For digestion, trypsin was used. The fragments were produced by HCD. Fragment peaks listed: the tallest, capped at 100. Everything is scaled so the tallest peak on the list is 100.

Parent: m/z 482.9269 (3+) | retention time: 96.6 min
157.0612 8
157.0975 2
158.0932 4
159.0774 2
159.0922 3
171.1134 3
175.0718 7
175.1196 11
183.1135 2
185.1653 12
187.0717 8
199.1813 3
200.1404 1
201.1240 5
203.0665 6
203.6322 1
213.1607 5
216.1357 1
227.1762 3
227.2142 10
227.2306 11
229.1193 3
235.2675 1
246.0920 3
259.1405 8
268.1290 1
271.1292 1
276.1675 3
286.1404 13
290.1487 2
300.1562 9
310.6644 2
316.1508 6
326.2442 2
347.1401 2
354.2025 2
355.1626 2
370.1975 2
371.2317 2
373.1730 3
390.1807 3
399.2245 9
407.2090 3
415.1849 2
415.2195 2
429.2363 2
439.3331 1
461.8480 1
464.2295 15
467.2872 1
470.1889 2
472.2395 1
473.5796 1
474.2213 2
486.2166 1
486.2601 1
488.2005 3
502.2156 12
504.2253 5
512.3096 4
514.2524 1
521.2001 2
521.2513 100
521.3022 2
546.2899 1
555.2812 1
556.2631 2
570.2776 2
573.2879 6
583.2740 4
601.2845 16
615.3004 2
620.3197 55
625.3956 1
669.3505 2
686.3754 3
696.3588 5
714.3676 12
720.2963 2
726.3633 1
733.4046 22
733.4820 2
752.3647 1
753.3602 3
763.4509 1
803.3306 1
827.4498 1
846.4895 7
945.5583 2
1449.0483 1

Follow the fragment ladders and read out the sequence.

A neutral mass of 1445.759 Da follows from the precursor at m/z 482.9269 with charge 3+.

The y ladder begins at 19.018 (water plus a proton) and is read from the C-terminus:
y1 175.1196: +156.1018 = R
y2 276.1675: +101.0479 = T
y3 407.2090: +131.0415 = M
y4 464.2295: +57.0205 = G
y5 521.2513: +57.0218 = G
y6 620.3197: +99.0684 = V
y7 733.4046: +113.0849 = L/I
y8 846.4895: +113.0849 = L/I
y9 945.5583: +99.0688 = V
Remaining mass between the last y ion and MH+: 501.21 = residues not identified by this step

b series, reading in from the N-terminus, initial value a proton (1.007):
b2 203.0665: +202.0592 = possibly A + M, or C + V, or D + S
b3 316.1508: +113.0843 = L/I
b4 373.1730: +57.0222 = G
b5 502.2156: +129.0426 = E
b6 601.2845: +99.0689 = V
b7 714.3676: +113.0831 = L/I
b8 827.4498: +113.0822 = L/I

Putting the steps together: <202.0592>LGEVLLVGGMTR. This is not a full sequence. L stands for leucine or isoleucine, which have the same mass.

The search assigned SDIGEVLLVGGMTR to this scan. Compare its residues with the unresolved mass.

202.0592 = SD (calculated 202.059)
Its calculated mass is 1445.755 Da, and the precursor gives 1445.759.

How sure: firm
Peaks accounted for:
- internal-VG, 157.0975
- y1-17, 158.0932
- internal-GE-28, 159.0774
- internal-IG, 171.1134
- a2, 175.0718
- y1, 175.1196
- internal-VL-28, 185.1653
- internal-GE, 187.0717
- internal-LL-28, 199.1813
- internal-DI-28, 201.1240
- b2, 203.0665
- internal-VL, 213.1607
- internal-LL, 227.1762
- internal-DI, 229.1193
- internal-GGM, 246.0920
- y2-17, 259.1405
- y2, 276.1675
- internal-DIG, 286.1404
- internal-IGE, 300.1562
- y6^2+, 310.6644
- b3, 316.1508
- internal-VLL, 326.2442
- internal-GGMT, 347.1401
- b4-18, 355.1626
- b4, 373.1730
- y3-17, 390.1807
- internal-IGEV, 399.2245
- y3, 407.2090
- internal-DIGE, 415.1849
- y4, 464.2295
- a5, 474.2213
- b5, 502.2156
- y5-17, 504.2253
- y5, 521.2513
- a6, 573.2879
- b6-18, 583.2740
- b6, 601.2845
- y6, 620.3197
- a7, 686.3754
- b7-18, 696.3588
- b7, 714.3676
- y7, 733.4046
- b8, 827.4498
- y8, 846.4895
- y9, 945.5583